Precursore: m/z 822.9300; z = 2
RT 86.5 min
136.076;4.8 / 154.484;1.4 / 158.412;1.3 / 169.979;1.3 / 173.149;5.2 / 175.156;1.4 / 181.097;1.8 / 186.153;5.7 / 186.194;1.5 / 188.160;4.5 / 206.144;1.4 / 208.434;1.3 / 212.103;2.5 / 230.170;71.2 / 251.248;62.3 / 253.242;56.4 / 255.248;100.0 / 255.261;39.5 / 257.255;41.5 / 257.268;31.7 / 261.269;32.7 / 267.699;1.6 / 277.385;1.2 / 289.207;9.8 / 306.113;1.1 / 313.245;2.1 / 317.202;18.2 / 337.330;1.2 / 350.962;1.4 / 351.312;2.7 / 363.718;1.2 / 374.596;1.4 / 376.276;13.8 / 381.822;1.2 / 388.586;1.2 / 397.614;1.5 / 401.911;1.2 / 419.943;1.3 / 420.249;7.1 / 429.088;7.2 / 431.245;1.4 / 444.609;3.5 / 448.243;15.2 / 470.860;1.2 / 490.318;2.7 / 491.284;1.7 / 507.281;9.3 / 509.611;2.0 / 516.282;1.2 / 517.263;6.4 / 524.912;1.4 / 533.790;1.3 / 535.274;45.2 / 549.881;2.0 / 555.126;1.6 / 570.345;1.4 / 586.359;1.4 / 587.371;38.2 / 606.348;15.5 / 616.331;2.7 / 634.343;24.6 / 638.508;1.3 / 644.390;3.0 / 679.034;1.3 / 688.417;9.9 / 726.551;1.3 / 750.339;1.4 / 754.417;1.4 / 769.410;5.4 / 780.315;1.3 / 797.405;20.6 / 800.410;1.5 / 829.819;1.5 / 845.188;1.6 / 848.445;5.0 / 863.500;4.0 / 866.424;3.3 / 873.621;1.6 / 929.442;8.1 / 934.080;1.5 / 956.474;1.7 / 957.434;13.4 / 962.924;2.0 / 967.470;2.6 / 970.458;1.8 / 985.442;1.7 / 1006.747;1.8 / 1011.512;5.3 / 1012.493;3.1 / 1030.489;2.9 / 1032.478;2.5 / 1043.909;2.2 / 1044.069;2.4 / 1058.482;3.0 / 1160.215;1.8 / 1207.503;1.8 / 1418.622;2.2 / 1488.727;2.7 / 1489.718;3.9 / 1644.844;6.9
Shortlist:
  (+229.16)-SMSVYC(+57.02)TPNK(+229.16) (99%)
PTMs: a TMT 6/10/11-plex tag on the N-terminus, carbamidomethylation on C6 and a TMT 6/10/11-plex tag on K10
Elemental formula: C65[13C]8H119N15[15N]2O21S2
Calculated mass: 1643.8417 Da
Precursor error: +2.3 ppm
Explained intensity: 42%
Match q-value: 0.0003
Peak annotations:
ion	m/z
whole tag	230.170
b3	535.274
y3	587.371
b4	634.343
b5	797.405
b1	317.202
a4	606.348
b2	448.243
y1	376.276
b6	957.434
y4	688.417
a1	289.207
a3	507.281
a6	929.442
a2	420.249
p	1644.844
b3-H2O	517.263
a5	769.410
y6	1011.512
y5	848.445
imm Y	136.076
b7	1058.482
a7	1030.489
y2	490.318
b4-H2O	616.331
y3-NH3	570.345

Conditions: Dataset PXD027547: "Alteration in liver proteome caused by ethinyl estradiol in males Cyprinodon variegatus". Sample organism: Cyprinodon variegatus. Sample details: run type: fraction series; material: liver; sex: male; TMT mix: 5 ethinyl estradiol 100 ng/L pools and 5 solvent control (DMSO) pools; time: 7 days exposure. The digest was prepared with trypsin. The measurements were made on LTQ Orbitrap Elite.